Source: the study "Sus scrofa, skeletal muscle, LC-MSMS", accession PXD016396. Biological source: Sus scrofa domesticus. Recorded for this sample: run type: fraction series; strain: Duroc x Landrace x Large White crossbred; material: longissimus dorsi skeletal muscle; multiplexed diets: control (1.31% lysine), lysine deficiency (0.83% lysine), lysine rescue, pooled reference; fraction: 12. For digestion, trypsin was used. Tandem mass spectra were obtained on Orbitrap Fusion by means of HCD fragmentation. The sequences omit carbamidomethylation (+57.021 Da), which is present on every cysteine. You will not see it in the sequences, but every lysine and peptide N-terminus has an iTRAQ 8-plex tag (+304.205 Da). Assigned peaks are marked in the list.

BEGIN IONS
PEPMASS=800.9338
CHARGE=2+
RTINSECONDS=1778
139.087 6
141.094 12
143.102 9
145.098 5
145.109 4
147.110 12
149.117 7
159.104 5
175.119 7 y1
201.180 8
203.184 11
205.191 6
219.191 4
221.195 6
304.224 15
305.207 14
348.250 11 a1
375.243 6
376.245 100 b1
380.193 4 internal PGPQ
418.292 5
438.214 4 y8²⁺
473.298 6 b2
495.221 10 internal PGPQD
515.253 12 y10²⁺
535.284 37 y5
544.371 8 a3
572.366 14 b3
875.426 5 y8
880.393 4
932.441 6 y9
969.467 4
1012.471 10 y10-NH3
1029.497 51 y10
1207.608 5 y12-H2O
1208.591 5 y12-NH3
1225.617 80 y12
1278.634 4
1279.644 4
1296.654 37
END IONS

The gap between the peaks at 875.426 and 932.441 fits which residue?
Delta = 57.015; match: glycine (G) (residue mass 57.021).

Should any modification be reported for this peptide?
Modifications to report: none.

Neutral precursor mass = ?
(m/z − 1.00728) × 2 = 1599.853 Da.

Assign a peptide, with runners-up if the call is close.
APVPGPQDSVSSR (very strong)

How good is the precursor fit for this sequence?
Compared with the calculated m/z (800.9334), the error amounts to +0.4 ppm.